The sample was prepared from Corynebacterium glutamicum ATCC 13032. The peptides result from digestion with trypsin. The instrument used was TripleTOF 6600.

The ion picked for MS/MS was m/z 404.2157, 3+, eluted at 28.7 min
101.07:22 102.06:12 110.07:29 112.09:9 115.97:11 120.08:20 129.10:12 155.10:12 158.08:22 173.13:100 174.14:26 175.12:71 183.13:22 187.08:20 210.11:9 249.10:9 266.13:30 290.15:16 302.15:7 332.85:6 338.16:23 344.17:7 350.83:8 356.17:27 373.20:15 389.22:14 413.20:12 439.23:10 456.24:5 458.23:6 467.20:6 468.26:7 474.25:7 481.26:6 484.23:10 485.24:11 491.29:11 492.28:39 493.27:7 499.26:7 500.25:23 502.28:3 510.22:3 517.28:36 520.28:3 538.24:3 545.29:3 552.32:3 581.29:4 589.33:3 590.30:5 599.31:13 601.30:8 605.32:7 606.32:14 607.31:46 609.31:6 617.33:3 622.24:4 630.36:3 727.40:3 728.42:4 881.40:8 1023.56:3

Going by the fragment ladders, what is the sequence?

The precursor sits at m/z 404.2157 with charge 3+, so the neutral mass is 1209.625 Da.

y series from the C-terminal end, starting value H2O + H+ (19.018):
y1 175.12: +156.10 = R
y2 290.15: +115.03 = D
y3 389.22: +99.07 = V
y4 517.28: +128.06 = Q
y5 630.36: +113.08 = L/I
y6 727.40: +97.04 = P
Going from the last y ion to the whole peptide (MH+): 483.23 = a gap of unknown composition

b series, read from the N-terminus, beginning at a proton (1.007):
b? 356.17: +355.16 = a gap of unknown composition
b? 484.23: +128.06 = Q
b? 581.29: +97.06 = P

Reading, N- to C-terminus: [gap 355.16]QPLQVDR (unresolved stretches are given as masses). Mass does not tell L from I, so L stands for either.

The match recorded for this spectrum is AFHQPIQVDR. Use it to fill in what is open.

- AFH: calculated 355.164, observed 355.16
Total: 1209.625 Da calculated, 1209.625 Da from the precursor.

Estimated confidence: almost certain
Ions assigned: 175.12 y1; 290.15 y2; 389.22 y3; 517.28 y4; 630.36 y5; 727.40 y6; 356.17 b3; 484.23 b4; 581.29 b5; 499.26 y4-H2O; 500.25 y4-NH3; 338.16 b3-H2O; 467.20 b4-NH3; 456.24 a4; 101.07 immonium Q; 110.07 immonium H; 112.09 immonium R-NH3; 120.08 immonium F